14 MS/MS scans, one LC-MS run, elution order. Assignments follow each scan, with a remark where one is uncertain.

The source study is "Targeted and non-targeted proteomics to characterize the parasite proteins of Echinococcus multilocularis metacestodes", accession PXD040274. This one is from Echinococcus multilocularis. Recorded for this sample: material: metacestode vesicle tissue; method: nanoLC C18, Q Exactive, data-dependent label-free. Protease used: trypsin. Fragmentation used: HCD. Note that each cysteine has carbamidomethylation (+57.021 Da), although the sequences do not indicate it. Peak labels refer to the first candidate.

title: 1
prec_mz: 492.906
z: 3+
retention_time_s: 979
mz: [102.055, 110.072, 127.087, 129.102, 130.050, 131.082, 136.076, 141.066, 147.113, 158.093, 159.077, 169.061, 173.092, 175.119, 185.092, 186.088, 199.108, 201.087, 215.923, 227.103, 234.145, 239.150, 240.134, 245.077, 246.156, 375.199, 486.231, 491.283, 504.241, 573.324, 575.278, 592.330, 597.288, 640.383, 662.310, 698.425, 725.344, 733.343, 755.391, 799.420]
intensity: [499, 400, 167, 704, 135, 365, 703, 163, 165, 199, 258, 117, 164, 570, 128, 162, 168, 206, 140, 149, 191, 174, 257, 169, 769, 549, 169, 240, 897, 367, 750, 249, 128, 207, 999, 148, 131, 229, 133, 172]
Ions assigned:
175.119 y1
246.156 y2
375.199 y3
504.241 y4
575.278 y5
662.310 y6
733.343 y7
158.093 y1-NH3
486.231 y4-H2O
239.150 b2-H2O
240.134 b2-NH3
597.288 b5-NH3
725.344 b6-H2O
131.082 int. AS-CO
141.066 int. AS-H2O
159.077 int. AS
173.092 int. EA-CO
201.087 int. EA
245.077 int. ED
102.055 immonium E
Peptide: QKIEDEASAEEAR at M+1
Match confidence: 0.99
Mods: none
Formula: C59H98N18O26
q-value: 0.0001
Measured neutral mass: 1475.696 Da (M+1 peak)

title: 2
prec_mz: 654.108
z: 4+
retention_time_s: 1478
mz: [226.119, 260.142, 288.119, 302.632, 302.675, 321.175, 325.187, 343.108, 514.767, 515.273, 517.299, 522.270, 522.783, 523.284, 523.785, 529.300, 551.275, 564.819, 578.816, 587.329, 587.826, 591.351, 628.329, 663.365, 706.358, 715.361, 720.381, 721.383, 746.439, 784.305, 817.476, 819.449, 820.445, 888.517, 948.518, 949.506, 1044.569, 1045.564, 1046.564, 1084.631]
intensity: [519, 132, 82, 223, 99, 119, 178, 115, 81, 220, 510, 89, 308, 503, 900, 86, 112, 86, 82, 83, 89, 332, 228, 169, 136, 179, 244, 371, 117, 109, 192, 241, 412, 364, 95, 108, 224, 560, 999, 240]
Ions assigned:
321.175 y3
517.299 y5
746.439 y7
817.476 y8
888.517 y9
1084.631 y11
591.351 y12 2+
663.365 y14 2+
628.329 b6
522.270 b10 2+
578.816 b11 2+
715.361 b14 2+
706.358 b14-H2O 2+
288.119 int. TDA
Peptide: KAEDALKTDALESGPPVAATKPVSSK at M+3
Match confidence: 0.90
Mods: none
Formula: C113H192N30O40
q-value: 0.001
Measured neutral mass: 2612.403 Da (M+3 peak)

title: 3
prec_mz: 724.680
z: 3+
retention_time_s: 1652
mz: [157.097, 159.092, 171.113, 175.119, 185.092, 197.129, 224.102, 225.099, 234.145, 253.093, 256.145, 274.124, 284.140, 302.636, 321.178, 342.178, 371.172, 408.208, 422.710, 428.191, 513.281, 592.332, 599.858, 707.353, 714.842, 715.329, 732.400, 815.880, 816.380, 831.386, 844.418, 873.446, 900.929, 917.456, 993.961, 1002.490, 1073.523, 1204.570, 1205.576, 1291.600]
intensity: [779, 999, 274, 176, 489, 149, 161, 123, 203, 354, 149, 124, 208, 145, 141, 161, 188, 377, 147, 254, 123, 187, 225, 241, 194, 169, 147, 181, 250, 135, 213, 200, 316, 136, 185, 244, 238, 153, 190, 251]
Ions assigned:
234.145 y2
321.178 y3
408.208 y4
592.332 y6
707.353 y7
844.418 y8
422.710 y8 2+
1002.490 y10
1073.523 y11
1204.570 y12
1291.600 y13
714.842 y14 2+
815.880 y16 2+
900.929 y18 2+
993.961 y19 2+
185.092 b2
371.172 b3
428.191 b4
157.097 a2
171.113 int. GI
225.099 int. HS
253.093 int. HD
256.145 int. PW-CO
284.140 int. PW
159.092 immonium W
816.380 y16 2+ 13C
1205.576 y12 13C
Peptide: SPWGITTHSMASAHDAISSSK at M+1
Match confidence: 0.99
Mods: none
Formula: C92H143N27O32S
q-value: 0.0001
Measured neutral mass: 2171.018 Da (M+1 peak)

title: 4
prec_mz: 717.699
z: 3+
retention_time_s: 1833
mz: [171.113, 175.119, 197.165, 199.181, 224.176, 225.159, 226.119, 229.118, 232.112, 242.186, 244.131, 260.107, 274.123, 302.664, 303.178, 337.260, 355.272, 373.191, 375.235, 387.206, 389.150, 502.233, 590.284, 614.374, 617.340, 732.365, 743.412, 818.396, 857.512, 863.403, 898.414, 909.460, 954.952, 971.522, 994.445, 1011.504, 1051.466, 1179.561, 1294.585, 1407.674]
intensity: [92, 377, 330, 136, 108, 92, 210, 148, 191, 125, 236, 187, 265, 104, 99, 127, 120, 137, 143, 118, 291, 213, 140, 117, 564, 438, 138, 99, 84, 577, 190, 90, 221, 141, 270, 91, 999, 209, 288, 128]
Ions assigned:
175.119 y1
375.235 y3
617.340 y5
732.365 y6
863.403 y7
994.445 y8
1051.466 y9
1179.561 y10
590.284 y10 2+
1294.585 y11
1407.674 y12
818.396 y14 2+
898.414 y15 2+
954.952 y16 2+
1011.504 y17 2+
242.186 b2
355.272 b3
614.374 b5
743.412 b6
971.522 b8
224.176 b2-H2O
225.159 b2-NH3
337.260 b3-H2O
229.118 int. VE
232.112 int. CV-CO
244.131 int. DK
260.107 int. CV
274.123 int. LC
373.191 int. LCV
387.206 int. LLC
389.150 int. CVE
502.233 int. LCVE
Peptide: KLLCVEIDKGMMDNQSIR at M+1
Match confidence: 0.99
Mods: only the fixed ones
Formula: C89H156N26O29S3
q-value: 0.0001
Measured neutral mass: 2150.075 Da (M+1 peak)

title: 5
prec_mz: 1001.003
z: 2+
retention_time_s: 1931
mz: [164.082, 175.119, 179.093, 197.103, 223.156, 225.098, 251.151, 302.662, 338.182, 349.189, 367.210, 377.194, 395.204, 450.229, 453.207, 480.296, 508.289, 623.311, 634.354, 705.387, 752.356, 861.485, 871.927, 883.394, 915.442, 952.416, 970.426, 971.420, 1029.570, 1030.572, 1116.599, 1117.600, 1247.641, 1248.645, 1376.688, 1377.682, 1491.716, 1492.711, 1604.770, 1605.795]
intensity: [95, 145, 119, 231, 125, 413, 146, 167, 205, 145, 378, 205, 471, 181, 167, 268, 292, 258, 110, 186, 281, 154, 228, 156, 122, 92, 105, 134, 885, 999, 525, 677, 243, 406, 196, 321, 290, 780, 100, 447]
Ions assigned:
175.119 y1
349.189 y3
450.229 y4
634.354 y6
705.387 y7
861.485 y9
1029.570 y11
1116.599 y12
1247.641 y13
1376.688 y14
1491.716 y15
1604.770 y16
395.204 b4
508.289 b5
623.311 b6
752.356 b7
883.394 b8
970.426 b9
377.194 b4-H2O
952.416 b9-H2O
367.210 a4
480.296 a5
197.103 int. SH-CO
223.156 int. HL-CO
225.098 int. SH
251.151 int. HL
338.182 int. SHL
453.207 int. SHLD
1030.572 y11 13C
1117.600 y12 13C
1248.645 y13 13C
1377.682 y14 13C
1492.711 y15 13C
Peptide: AVSHLDEMSPAGVAALTSSR at M+2
Match confidence: 0.99
Mods: none
Formula: C83H139N25O30S
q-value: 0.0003
Measured neutral mass: 1999.991 Da (M+2 peak)

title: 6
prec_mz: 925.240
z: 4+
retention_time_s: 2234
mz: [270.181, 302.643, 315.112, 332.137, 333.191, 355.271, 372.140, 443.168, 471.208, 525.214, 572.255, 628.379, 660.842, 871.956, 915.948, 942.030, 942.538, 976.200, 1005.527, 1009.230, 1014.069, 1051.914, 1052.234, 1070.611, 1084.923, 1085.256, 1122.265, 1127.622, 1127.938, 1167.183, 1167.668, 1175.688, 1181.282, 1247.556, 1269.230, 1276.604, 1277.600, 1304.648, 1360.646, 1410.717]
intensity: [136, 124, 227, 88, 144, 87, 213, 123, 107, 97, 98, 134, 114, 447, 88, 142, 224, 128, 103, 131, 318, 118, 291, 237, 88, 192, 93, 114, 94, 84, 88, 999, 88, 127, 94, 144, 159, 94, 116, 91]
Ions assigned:
628.379 y5
942.030 y16 2+
1014.069 y18 2+
1070.611 y19 2+
1175.688 y21 2+
1051.914 y28 3+
1084.923 y29 3+
1127.622 y30 3+
315.112 b3
443.168 b4
1167.183 y21-NH3 2+
525.214 b5-NH3
1410.717 b26-NH3 2+
942.538 y16 2+ 13C
1085.256 y29 3+ 13C
Peptide: GPCQVEVTCEGKPIIGSPFTILVRPTTEPEKVR at M+3
Match confidence: 0.90
Mods: only the fixed ones
Formula: C162H268N44O50S2
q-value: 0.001
Measured neutral mass: 3696.931 Da (M+3 peak)

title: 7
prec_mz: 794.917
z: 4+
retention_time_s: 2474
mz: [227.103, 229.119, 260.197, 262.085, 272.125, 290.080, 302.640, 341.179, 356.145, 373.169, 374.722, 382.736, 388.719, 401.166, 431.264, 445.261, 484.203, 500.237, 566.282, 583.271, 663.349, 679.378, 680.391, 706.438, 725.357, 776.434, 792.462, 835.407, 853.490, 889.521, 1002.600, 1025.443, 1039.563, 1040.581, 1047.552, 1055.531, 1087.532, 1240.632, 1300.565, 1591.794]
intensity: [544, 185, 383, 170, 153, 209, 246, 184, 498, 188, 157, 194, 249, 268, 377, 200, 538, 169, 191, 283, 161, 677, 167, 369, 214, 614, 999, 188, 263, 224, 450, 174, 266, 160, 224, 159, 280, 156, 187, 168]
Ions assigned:
260.197 y2
1240.632 y10
1591.794 y13
1087.532 y18 2+
725.357 y18 3+
679.378 b7
792.462 b8
889.521 b9
445.261 b9 2+
1002.600 b10
1055.531 y18-CH4SO 2+
356.145 int. PEE
484.203 int. PEEQ
566.282 int. PLPEE
583.271 int. PEEQV
Peptide: LPDKGPAIPLPEEQVGFFM(+15.99)NDEKYAILK at M+1
Match confidence: 0.90
Mods: oxidation on M19
Formula: C147H227N33O43S
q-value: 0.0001
Measured neutral mass: 3175.639 Da (M+1 peak)

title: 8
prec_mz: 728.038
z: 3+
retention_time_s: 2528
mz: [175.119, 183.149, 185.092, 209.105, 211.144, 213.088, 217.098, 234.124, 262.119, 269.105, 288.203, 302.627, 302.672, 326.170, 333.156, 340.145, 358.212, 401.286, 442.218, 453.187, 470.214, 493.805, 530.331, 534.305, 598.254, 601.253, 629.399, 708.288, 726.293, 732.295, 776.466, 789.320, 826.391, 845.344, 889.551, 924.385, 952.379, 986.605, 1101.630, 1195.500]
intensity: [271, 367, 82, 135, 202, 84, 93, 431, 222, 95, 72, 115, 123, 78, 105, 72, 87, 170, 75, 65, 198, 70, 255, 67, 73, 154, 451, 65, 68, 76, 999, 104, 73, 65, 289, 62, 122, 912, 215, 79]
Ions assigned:
175.119 y1
288.203 y2
401.286 y3
530.331 y4
629.399 y5
776.466 y6
889.551 y7
986.605 y8
493.805 y8 2+
1101.630 y9
262.119 b2
333.156 b3
470.214 b4
601.253 b5
732.295 b6
789.320 b7
952.379 b8
1195.500 b10
598.254 b10 2+
826.391 b14 2+
453.187 b4-NH3
234.124 a2
442.218 a4
924.385 a8
183.149 int. PL-CO
185.092 int. DP-CO
209.105 int. AH
211.144 int. PL
213.088 int. DP
269.105 int. HM
326.170 int. DPL
340.145 int. AHM
358.212 int. PLF
Peptide: NFAHMMGYKDPLFVELLR at M+1
Match confidence: 0.99
Mods: none
Formula: C101H153N25O25S2
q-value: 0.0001
Measured neutral mass: 2181.092 Da (M+1 peak)

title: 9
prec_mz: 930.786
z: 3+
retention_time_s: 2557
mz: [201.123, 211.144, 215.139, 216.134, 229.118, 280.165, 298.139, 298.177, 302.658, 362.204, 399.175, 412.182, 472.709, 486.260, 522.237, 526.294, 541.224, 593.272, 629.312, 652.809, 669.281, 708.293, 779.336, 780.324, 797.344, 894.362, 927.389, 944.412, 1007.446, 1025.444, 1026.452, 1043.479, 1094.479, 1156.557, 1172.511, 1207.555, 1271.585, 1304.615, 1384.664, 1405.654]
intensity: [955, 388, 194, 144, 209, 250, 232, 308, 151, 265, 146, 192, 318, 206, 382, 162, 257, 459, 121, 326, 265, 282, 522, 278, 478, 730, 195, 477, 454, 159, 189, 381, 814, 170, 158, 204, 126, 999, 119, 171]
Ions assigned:
362.204 y3
522.237 y4
593.272 y5
708.293 y6
779.336 y7
894.362 y8
1007.446 y9
1094.479 y10
1207.555 y11
1304.615 y12
652.809 y12 2+
1405.654 y13
229.118 b2
1025.444 b9
1172.511 b10
1271.585 b11
1384.664 b12
201.123 a2
298.177 a3
211.144 int. IP
215.139 int. LT
298.139 int. PAE
412.182 int. PAEN
541.224 int. PAENE
669.281 int. PAENEQ
1026.452 b9 13C
Peptide: DIPAENEQQFVLTPLSLDADACSQK at M+1
Match confidence: 0.99
Mods: only the fixed ones
Formula: C119H189N31O44S
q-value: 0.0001
Measured neutral mass: 2789.336 Da (M+1 peak)

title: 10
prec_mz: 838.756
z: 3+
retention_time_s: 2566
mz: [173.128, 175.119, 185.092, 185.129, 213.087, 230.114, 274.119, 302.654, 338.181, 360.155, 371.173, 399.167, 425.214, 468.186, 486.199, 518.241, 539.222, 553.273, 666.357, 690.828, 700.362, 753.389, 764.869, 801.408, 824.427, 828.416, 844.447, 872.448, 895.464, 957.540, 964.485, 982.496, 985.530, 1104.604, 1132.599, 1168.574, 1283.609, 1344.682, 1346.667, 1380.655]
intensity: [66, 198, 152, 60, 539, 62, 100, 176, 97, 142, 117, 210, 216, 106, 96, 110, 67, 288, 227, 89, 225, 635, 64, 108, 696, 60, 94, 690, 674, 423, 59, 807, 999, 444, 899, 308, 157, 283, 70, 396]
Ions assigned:
175.119 y1
338.181 y2
425.214 y3
553.273 y4
666.357 y5
753.389 y6
824.427 y7
895.464 y8
982.496 y9
1168.574 y10
1283.609 y11
1380.655 y12
690.828 y12 2+
700.362 b6
801.408 b7
872.448 b8
985.530 b9
1132.599 b10
1344.682 b12
964.485 y9-H2O
173.128 a2
844.447 a8
957.540 a9
1104.604 a10
185.092 int. PD-CO
185.129 int. AI
213.087 int. PD
230.114 int. SAA
274.119 int. WS
360.155 int. FPD
399.167 int. PDW
486.199 int. PDWS
Peptide: SLDRLDTAIFPDWSAASIQSYR at M+2
Match confidence: 0.99
Mods: none
Formula: C112H170N30O36
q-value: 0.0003
Measured neutral mass: 2513.246 Da (M+2 peak)

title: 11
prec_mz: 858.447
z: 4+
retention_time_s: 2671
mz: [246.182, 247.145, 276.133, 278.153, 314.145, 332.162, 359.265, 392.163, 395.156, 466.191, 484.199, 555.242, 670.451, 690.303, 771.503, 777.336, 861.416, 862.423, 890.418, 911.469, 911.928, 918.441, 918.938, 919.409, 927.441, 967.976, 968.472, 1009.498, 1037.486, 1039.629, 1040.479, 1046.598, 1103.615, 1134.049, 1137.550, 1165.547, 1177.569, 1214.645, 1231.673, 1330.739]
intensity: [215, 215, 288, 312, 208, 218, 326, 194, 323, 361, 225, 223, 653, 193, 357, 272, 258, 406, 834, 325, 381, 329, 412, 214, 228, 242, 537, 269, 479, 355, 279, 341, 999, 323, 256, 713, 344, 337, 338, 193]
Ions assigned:
246.182 y2
359.265 y3
670.451 y6
771.503 y7
1046.598 y10
1103.615 y11
1231.673 y12
1330.739 y13
927.441 b17 2+
1214.645 y12-NH3
484.199 b5-NH3
555.242 b6-NH3
861.416 b16-H2O 2+
918.441 b17-H2O 2+
918.938 b17-NH3 2+
967.976 b18-H2O 2+
968.472 b18-NH3 2+
247.145 int. VF
276.133 int. FQ
314.145 int. QGGA
Peptide: QVDSAAELFQHLQSGQNVFVQGGAM(+15.99)TPTILVK at M+1
Match confidence: 0.90
Mods: oxidation on M25
Formula: C151H241N41O48S
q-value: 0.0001
Measured neutral mass: 3429.759 Da (M+1 peak)

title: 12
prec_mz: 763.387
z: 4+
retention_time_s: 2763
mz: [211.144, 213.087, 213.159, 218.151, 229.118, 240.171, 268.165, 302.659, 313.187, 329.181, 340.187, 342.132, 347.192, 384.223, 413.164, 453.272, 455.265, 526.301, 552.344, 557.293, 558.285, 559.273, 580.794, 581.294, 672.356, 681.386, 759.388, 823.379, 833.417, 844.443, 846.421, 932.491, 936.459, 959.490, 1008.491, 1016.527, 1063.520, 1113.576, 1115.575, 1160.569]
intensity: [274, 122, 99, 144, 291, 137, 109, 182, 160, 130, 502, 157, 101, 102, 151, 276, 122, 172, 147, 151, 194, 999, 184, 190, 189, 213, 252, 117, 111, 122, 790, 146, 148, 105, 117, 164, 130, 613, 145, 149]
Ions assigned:
218.151 y2
347.192 y3
559.273 y5
672.356 y6
759.388 y7
846.421 y8
1016.527 y10
1113.576 y11
557.293 y11 2+
313.187 b3
384.223 b4
455.265 b5
526.301 b6
833.417 b9
932.491 b10
329.181 y3-H2O
211.144 int. PL
213.087 int. PD
213.159 int. LV
229.118 int. VE
268.165 int. PGI
340.187 int. PLE
342.132 int. PDE
413.164 int. PDEA
453.272 int. PLEL
681.386 int. PLELVE
Peptide: AQLAAAYSGVPLELVEYCPGISSLPDEAK at M+2
Match confidence: 0.99
Mods: only the fixed ones
Formula: C136H214N32O45S
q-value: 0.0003
Measured neutral mass: 3049.519 Da (M+2 peak)

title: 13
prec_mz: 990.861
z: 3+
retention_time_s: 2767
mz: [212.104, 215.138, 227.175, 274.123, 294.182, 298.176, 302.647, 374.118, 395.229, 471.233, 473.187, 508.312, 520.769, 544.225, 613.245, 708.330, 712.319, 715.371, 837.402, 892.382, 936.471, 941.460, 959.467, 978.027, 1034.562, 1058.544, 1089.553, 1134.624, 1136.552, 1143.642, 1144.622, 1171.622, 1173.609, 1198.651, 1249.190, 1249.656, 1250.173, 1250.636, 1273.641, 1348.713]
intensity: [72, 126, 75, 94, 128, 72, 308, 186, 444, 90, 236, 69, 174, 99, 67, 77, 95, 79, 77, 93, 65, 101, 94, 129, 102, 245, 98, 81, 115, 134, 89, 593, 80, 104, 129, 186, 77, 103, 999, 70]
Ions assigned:
1089.553 y9
1273.641 y11
959.467 b9
1058.544 b10
1171.622 b11
941.460 b9-H2O
471.233 b9-H2O 2+
520.769 b10-H2O 2+
298.176 int. IPS
395.229 int. IPSP
Peptide: RLCQATGATVLPTLTIPSPEELGFIER at M+1
Match confidence: 0.60
Alternatives: other [0.40]
Measured neutral mass: 2969.561 Da (M+1 peak)

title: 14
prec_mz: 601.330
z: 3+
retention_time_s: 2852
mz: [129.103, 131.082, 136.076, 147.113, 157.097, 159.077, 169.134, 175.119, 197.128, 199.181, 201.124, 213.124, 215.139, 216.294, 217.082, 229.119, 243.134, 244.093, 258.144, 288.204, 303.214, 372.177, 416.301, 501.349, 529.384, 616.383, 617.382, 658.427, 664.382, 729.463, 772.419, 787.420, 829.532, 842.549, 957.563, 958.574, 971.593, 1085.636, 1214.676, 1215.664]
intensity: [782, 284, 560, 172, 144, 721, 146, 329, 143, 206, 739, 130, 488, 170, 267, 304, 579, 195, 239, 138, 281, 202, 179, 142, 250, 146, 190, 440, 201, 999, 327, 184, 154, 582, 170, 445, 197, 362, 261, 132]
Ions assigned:
147.113 y1
303.214 y2
416.301 y3
529.384 y4
658.427 y5
729.463 y6
842.549 y7
971.593 y8
1085.636 y9
1214.676 y10
664.382 y11 2+
772.419 y13 2+
159.077 b2
258.144 b3
129.103 y1-H2O
131.082 a2
157.097 int. GV
201.124 int. VT
215.139 int. LE-CO
217.082 int. TD
229.119 int. DL
243.134 int. LE
244.093 int. EN
Peptide: TGVTDLENELAELIRK at M+1
Match confidence: 0.99
Mods: none
Formula: C77H133N21O28
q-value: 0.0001
Measured neutral mass: 1800.968 Da (M+1 peak)